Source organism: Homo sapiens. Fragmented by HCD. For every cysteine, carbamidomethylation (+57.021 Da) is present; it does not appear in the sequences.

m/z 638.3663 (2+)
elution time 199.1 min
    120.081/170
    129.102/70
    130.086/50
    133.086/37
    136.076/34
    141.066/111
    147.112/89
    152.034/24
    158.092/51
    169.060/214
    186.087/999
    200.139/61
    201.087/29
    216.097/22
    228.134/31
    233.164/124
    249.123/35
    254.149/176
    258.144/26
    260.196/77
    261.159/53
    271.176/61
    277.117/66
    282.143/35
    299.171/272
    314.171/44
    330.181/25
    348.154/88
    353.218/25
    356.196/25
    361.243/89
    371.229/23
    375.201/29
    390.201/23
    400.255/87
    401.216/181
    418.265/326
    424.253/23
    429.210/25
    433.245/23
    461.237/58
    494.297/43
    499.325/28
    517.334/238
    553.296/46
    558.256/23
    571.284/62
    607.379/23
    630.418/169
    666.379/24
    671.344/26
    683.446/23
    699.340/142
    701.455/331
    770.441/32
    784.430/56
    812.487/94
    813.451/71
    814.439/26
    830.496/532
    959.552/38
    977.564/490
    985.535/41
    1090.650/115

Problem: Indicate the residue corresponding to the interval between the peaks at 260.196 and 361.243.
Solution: Delta = 101.047; match: threonine (T) (residue mass 101.048).

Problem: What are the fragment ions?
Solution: imm. F 120.081 | y1-H2O 129.102 | y1-NH3 130.086 | y1 147.112 | a2 158.092 | b2-NH3 169.060 | b2 186.087 | int(NL-CO) 200.139 | int(EA) 201.087 | int(NL) 228.134 | int(LF-CO) 233.164 | int(FE-CO) 249.123 | int(VGT) 258.144 | y2 260.196 | int(LF) 261.159 | a3 271.176 | int(FE) 277.117 | b3-NH3 282.143 | b3 299.171 | int(EAL) 314.171 | int(FEA) 348.154 | y3 361.243 | int(LVGT) 371.229 | int(NLF) 375.201 | int(LFE) 390.201 | y4-H2O 400.255 | y4 418.265 | b4-NH3 429.210 | int(LFEA) 461.237 | y5-H2O 499.325 | y5 517.334 | b5-NH3 558.256 | y6 630.418 | y7-H2O 683.446 | y7 701.455 | y8-H2O 812.487 | y8 830.496 | y9-H2O 959.552 | y9 977.564 | y10 1090.650

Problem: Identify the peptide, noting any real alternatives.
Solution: {"ANLFEALVGTLK": "99%"}
Looks chimeric with: GRDLEQILSQYITFVK (3+, m/z 637.35): y4 494.297 | b5 571.284 | y5 607.379 | b6 699.340 | y6 770.441 | y8 985.535